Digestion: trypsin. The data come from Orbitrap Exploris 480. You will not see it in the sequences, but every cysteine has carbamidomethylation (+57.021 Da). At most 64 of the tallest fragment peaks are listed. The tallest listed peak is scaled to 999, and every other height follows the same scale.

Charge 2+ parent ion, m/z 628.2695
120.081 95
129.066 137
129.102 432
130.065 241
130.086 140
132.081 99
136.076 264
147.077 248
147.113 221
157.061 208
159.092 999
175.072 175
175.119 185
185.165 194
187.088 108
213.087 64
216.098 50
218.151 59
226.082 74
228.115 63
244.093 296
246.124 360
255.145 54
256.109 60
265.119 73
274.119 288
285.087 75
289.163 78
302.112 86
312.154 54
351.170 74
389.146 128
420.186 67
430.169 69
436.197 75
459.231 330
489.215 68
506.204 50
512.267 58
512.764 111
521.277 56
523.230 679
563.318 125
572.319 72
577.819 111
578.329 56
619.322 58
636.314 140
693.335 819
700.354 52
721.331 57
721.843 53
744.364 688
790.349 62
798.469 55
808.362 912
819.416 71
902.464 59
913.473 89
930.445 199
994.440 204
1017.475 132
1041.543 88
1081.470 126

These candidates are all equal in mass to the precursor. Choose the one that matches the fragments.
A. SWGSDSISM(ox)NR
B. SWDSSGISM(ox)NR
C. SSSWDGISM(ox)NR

It's C: SSSWDGISM(ox)NR. b and y ions with a match: 6 for A, 8 for B and 10 for C.

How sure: 99%
What each peak is:
| m/z | ion |
|---|---|
| 147.077 | a2 |
| 157.061 | b2-H2O |
| 159.092 | immonium W |
| 175.072 | b2 |
| 175.119 | y1 |
| 244.093 | b3-H2O |
| 246.124 | SW-CO internal |
| 256.109 | SW-H2O internal |
| 274.119 | SW internal |
| 289.163 | y2 |
| 302.112 | WD internal |
| 389.146 | SWD internal |
| 430.169 | b4-H2O |
| 436.197 | y3 |
| 459.231 | y4-CH4SO |
| 489.215 | y8-NH3^2+ |
| 506.204 | y4-NH3 |
| 523.230 | y4 |
| 572.319 | y5-CH4SO |
| 636.314 | y5 |
| 693.335 | y6 |
| 744.364 | y7-CH4SO |
| 790.349 | y7-H2O |
| 808.362 | y7 |
| 930.445 | y8-CH4SO |
| 994.440 | y8 |
| 1017.475 | y9-CH4SO |
| 1081.470 | y9 |